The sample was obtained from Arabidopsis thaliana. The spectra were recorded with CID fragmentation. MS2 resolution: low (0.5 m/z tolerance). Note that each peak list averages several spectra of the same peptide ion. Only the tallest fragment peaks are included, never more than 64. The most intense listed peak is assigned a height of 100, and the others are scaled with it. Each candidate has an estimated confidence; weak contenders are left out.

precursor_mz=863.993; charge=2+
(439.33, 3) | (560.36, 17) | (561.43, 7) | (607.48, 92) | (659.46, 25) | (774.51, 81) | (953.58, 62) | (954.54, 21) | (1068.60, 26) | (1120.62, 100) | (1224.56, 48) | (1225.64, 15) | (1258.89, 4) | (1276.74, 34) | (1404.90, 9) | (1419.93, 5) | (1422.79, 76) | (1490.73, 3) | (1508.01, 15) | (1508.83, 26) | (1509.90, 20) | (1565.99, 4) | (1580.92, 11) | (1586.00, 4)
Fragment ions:
- b_3, 560.36
- b_3 13C, 561.43
- y_3, 607.48
- b_4, 659.46
- b_5, 774.51
- y_7, 953.58
- y_7 13C, 954.54
- y_8, 1068.60
- b_9, 1120.62
- y_10, 1224.56
- y_10 13C, 1225.64
- b_11-H2O, 1258.89
- b_11, 1276.74
Candidates:
#1 (+304.21)-VVGVDSSGDGVK(+304.21) - 99%
Chemical formula: C60[13C]14H127N19[15N]2O25; Protein match: Dihydrolipoyl dehydrogenase 2, mitochondrial (LPD2, Q9M5K2); Residues: 278-289; Protein's organism: Arabidopsis thaliana